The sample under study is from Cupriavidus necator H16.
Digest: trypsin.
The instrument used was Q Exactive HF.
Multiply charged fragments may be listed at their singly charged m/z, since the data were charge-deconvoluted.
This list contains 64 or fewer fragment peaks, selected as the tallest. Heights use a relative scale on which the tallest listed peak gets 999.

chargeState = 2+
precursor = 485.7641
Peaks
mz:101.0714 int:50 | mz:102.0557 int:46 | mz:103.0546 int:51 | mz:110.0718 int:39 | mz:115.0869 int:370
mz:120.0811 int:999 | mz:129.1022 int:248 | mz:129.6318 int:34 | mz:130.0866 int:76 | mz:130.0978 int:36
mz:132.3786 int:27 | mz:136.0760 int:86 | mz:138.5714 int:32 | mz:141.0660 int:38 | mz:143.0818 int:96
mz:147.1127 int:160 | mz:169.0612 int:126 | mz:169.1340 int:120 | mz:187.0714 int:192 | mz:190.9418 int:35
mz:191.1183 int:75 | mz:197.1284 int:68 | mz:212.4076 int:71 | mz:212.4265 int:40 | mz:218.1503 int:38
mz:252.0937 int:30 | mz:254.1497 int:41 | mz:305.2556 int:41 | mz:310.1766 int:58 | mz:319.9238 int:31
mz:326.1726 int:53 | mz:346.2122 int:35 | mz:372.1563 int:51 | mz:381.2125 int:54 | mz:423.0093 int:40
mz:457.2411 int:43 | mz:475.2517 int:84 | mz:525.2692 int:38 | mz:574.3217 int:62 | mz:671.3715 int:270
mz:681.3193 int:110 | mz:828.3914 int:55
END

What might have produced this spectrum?
EGIPVEQAK
ID confidence: confident

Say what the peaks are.
| m/z | ion |
|---|---|
| 147.11 | y1 |
| 218.15 | y2 |
| 346.21 | y3 |
| 475.25 | y4 |
| 574.32 | y5 |
| 671.37 | y6 |
| 187.07 | b2 |
| 129.10 | y1-H2O |
| 130.09 | y1-NH3 |
| 457.24 | y4-H2O |
| 169.06 | b2-H2O |
| 102.06 | a1 |
| 326.17 | int(PVE) |
| 525.27 | int(PVEQA) |
| 101.07 | immonium Q |

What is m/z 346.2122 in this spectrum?
m/z 346.2122 is identified as y3, representing the last 3 residues (QAK), charge 1+.

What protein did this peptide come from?
D-beta-hydroxybutyrate dehydrogenase (hbdH1, Q9X6U2), residues 202 to 210.